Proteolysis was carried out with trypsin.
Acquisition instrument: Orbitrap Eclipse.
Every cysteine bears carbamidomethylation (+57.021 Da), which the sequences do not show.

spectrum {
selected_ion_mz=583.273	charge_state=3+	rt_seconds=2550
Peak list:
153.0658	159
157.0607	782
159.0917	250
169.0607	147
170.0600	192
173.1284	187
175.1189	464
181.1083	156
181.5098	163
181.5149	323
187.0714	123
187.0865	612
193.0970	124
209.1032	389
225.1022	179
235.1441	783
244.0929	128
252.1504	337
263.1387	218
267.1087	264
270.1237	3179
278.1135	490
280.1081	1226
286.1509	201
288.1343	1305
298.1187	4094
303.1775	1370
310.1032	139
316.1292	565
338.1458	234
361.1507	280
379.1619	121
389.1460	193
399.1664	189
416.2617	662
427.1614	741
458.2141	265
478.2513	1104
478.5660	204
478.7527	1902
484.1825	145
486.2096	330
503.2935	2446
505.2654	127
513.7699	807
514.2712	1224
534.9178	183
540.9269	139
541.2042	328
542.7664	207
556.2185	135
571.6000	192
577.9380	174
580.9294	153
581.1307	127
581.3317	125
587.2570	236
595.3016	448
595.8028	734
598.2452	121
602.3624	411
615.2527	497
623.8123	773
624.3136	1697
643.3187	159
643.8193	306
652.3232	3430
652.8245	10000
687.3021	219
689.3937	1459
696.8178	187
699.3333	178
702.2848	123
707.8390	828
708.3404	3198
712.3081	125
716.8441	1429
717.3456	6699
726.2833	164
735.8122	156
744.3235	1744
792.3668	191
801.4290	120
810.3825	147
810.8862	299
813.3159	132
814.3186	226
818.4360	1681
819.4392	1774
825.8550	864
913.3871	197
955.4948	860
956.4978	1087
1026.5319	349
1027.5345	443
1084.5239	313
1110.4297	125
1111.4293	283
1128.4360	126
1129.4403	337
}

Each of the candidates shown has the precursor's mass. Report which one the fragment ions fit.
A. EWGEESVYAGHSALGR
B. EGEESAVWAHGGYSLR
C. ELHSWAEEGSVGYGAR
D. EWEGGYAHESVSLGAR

It's D: EWEGGYAHESVSLGAR. Matched b and y ions per candidate: 8 for A, 6 for B, 2 for C and 17 for D.

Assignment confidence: 0.99
Assignments:
175.1189	y1+
303.1775	y3+
416.2617	y4+
503.2935	y5+
252.1504	y5++
602.3624	y6+
689.3937	y7+
818.4360	y8+
955.4948	y9+
478.2513	y9++
1026.5319	y10+
513.7699	y10++
595.3016	y11++
623.8123	y12++
652.3232	y13++
716.8441	y14++
316.1292	b2+
286.1509	y3-NH3+
643.3187	y13-H2O++
707.8390	y14-H2O++
298.1187	b2-H2O+
427.1614	b3-H2O+
484.1825	b4-H2O+
541.2042	b5-H2O+
1128.4360	b10-H2O+
288.1343	a2+
244.0929	internal EGG
278.1135	internal GGY
338.1458	internal AHE
159.0917	imm W
819.4392	y8+ isotope
1027.5345	y10+ isotope